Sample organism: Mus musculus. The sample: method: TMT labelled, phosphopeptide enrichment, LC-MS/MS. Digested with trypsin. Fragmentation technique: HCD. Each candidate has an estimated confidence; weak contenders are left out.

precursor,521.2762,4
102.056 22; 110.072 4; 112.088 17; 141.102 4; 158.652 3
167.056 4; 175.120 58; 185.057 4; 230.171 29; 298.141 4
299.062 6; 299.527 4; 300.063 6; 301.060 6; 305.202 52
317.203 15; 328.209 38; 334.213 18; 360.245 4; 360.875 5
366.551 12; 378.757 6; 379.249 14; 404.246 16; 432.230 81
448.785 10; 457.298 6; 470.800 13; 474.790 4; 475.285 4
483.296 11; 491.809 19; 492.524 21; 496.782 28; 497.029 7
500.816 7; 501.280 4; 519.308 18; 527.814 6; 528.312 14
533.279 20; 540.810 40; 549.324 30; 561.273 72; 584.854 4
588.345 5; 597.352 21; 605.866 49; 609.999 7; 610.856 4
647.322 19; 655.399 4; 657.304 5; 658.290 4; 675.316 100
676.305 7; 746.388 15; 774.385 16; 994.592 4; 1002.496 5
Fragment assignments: 175.12 y1 +R; 457.30 y5++; 305.20 y5+++; 317.20 b1 +[+229.1629]-S; 432.23 b2 +D; 561.27 b3 +E; 675.32 b4 +N; 774.39 b5 +V; 1002.50 b7 +LD; 448.79 y5-NH3++; 491.81 y6-H3PO4++; 549.32 y7-H3PO4++; 605.87 y8-H3PO4++; 655.40 y9-H3PO4++; 657.30 b4-H2O; 658.29 b4-NH3; 533.28 a3; 647.32 a4; 746.39 a5; 496.78 p-H3PO4++++; 102.06 E immonium; 112.09 R-NH3 immonium; 230.17 whole tag; 497.03 p-H3PO4++++ 13C
Best candidate: [+229.1629]-SDENVLDS[+79.9663]PK[+229.1629]QRR
Estimated probability: 99%
Modified residues: a TMT 6/10/11-plex tag on the N-terminus, phosphorylation on S8 and a TMT 6/10/11-plex tag on K10
Chemical formula: C78[13C]8H147N24[15N]2O31P
Explained intensity: 66%
Backbone bonds with an ion: 8 of 12
Taxon: Mus musculus
Neutral mass: 2081.076 Da
Order not fixed by the main ion series: L6-D7, P9-R12